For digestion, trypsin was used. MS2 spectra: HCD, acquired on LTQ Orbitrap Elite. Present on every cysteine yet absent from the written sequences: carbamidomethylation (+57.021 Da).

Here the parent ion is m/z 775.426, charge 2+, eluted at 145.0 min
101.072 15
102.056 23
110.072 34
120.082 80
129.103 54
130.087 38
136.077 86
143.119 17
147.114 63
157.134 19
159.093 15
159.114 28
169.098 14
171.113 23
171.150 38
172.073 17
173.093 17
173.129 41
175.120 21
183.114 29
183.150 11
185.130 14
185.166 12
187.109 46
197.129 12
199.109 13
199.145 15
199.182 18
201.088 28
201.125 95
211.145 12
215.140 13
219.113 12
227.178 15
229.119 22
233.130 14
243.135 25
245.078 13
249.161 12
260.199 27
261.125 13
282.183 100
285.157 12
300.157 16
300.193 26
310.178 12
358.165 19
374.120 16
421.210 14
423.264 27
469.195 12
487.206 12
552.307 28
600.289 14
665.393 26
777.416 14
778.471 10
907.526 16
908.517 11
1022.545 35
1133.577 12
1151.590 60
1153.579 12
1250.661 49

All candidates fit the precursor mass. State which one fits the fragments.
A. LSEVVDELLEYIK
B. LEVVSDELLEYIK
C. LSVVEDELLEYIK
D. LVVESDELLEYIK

C - LSVVEDELLEYIK. Counting the matched b and y ions gives 9 for A, 9 for B, 12 for C and 8 for D.

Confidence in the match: 0.99
Matched peaks: 147.114 y1 +K, 260.199 y2 +I, 423.264 y3 +Y, 552.307 y4 +E, 665.393 y5 +L, 778.471 y6 +L, 907.526 y7 +E, 1022.545 y8 +D, 1151.590 y9 +E, 1250.661 y10 +V, 201.125 b2 +LS, 300.193 b3 +V, 129.103 y1-H2O, 130.087 y1-NH3, 1133.577 y9-H2O, 183.114 b2-H2O, 282.183 b3-H2O, 173.129 a2, 159.114 internal-SV-CO, 169.098 internal-SV-H2O, 171.150 internal-VV-CO, 187.109 internal-SV, 199.145 internal-VV, 199.182 internal-LL-CO, 215.140 internal-EL-CO, 227.178 internal-LL, 229.119 internal-VE, 243.135 internal-EL, 245.078 internal-ED, 358.165 internal-DEL, 374.120 internal-EDE, 487.206 internal-EDEL, 102.056 Imm-E, 136.077 Imm-Y